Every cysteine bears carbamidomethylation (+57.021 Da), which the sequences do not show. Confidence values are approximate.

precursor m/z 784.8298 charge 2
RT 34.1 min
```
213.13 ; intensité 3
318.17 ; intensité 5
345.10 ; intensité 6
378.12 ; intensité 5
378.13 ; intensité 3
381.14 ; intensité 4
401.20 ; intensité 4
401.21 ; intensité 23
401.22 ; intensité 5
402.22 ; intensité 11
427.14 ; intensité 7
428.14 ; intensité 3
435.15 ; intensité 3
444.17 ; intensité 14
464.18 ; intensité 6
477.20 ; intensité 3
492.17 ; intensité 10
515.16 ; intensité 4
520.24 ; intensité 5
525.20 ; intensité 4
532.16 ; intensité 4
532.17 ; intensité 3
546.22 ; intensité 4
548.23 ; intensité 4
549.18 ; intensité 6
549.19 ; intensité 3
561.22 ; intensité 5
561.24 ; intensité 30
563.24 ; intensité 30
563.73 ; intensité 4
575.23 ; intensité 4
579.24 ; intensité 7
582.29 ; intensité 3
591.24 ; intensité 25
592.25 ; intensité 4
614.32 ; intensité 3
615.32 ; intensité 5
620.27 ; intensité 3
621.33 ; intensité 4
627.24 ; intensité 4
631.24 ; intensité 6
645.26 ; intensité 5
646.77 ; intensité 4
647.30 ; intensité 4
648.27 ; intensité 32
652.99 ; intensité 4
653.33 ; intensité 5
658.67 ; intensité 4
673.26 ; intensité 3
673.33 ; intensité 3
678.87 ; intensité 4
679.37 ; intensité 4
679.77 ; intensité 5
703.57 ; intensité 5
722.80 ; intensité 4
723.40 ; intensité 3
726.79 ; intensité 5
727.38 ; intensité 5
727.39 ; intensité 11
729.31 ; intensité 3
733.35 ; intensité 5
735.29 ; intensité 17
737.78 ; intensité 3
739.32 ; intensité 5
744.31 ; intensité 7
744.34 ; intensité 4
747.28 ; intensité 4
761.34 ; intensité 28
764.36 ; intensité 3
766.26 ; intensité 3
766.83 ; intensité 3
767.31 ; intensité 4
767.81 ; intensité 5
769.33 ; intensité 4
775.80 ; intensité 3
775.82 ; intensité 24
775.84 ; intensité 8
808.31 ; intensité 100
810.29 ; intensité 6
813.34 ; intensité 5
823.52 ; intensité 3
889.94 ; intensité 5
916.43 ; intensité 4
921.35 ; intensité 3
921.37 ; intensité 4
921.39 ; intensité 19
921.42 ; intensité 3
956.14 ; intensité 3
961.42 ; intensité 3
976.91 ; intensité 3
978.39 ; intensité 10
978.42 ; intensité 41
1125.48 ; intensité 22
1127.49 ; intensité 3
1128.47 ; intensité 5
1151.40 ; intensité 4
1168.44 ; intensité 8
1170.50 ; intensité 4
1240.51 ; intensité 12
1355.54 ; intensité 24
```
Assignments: int NDD = 345.10; int DDF = 378.13; y3 = 401.21; b4-NH3 = 427.14; int DDFG = 435.15; b4 = 444.17; int NDDF = 492.17; y4 = 561.24; y9(2+) = 563.24; b5 = 591.24; b6-NH3 = 631.24; a7 = 733.35; y12(2+) = 735.29; b7-NH3 = 744.31; b7 = 761.34; prec-H2O(2+) = 775.82; y6 = 808.31; b8 = 921.37; y7 = 921.39; y8 = 978.42; y9 = 1125.48; b10 = 1168.44; y10 = 1240.51; y11 = 1355.54
Candidate sequences:
- VNDDFGICSCPER | high
Chemical formula: C63H97N19O24S2
Calculated mass: 1567.6395 Da
Share of listed intensity explained: 56%
Bond coverage: 10 of 12
Organism: Candidatus Lokiarchaeum
Measured neutral mass: 1567.645 Da
Residues whose order the peaks leave open: P11-R13

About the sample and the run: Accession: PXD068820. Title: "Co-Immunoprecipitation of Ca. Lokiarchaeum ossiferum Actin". Source species: Candidatus Lokiarchaeum ossiferum. Conditions of this sample: material: formaldehyde-crosslinked cell lysate; treatment: IgG beads (control); extract: immunoprecipitation, on-bead digest. The proteins were cleaved with trypsin. Spectrometer: timsTOF HT.